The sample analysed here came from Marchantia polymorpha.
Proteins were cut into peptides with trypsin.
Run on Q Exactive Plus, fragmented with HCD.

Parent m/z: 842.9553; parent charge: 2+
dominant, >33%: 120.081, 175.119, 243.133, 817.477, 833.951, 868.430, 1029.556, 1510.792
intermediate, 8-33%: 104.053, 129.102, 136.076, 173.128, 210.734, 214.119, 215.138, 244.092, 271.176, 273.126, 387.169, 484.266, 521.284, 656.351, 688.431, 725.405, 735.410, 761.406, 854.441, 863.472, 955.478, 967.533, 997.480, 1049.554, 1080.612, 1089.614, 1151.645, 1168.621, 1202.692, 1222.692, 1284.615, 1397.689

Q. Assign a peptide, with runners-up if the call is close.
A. [Acetyl]-MVNIRPDEISSIIR (very high, 99%)

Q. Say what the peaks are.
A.
* 175.119 = y1
* 1029.556 = y9
* 817.477 = y7
* 868.430 = b7
* 833.951 = p-H2O(2+)
* 243.133 = int(EI)
* 1510.792 = b13
* 215.138 = int(EI-CO)
* 656.351 = b5
* 688.431 = y6
* 387.169 = b3
* 997.480 = b8
* 271.176 = y2-NH3
* 214.119 = int(VN)
* 1284.615 = b11
* 104.053 = imm M
* 273.126 = b2
* 1168.621 = y10-NH3

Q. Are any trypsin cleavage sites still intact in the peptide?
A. No missed cleavages.

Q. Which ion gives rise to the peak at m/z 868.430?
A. That peak, m/z 868.430, is b7: the first 7 residues (MVNIRPD), charge 1+.

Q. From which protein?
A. ATP synthase subunit alpha, chloroplastic (atpA, P06283), residues 1 to 14.

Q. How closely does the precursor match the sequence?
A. Referenced to the computed m/z of 842.9562, the error is -1.0 ppm.